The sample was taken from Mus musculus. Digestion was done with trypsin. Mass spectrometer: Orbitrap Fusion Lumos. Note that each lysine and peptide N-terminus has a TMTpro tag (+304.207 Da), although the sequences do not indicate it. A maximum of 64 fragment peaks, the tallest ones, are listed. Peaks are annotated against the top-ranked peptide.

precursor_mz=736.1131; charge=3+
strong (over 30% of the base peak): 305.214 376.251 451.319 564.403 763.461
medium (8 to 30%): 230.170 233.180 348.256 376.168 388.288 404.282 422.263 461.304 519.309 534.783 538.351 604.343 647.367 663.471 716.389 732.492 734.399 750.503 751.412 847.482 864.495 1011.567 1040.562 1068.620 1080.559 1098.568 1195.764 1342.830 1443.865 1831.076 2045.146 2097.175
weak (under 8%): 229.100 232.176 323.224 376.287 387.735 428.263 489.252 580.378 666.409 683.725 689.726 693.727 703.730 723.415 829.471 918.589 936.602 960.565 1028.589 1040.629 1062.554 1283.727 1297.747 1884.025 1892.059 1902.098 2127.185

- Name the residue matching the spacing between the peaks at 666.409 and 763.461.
  The spacing of 97.052 matches proline (P), whose residue mass is 97.053.

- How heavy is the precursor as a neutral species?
  2205.317 Da, where the mass equals 3 times (m/z − 1.00728).

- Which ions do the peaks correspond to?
  y1 (451.319) | y2 (538.351) | y3 (666.409) | y4 (763.461) | y5 (1195.764) | y6 (1342.830) | y10 (1831.076) | b1 (376.251) | b3 (604.343) | b4 (751.412) | b5 (864.495) | b6 (1011.567) | b7 (1443.865) | a1 (348.256) | a4 (723.415) | int(PM) (229.100) | int(PMF) (376.168) | int(PMFI) (489.252) | int(FK) (580.378) | int(PMFIFK) (1068.620) | whole tag (305.214)

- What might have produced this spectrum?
  APMFIFKPQSK
Conf.: confident, 99%

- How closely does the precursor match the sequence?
  Compared with the calculated m/z (736.1128), the error amounts to +0.4 ppm.

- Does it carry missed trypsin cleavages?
  Missed sites: 0.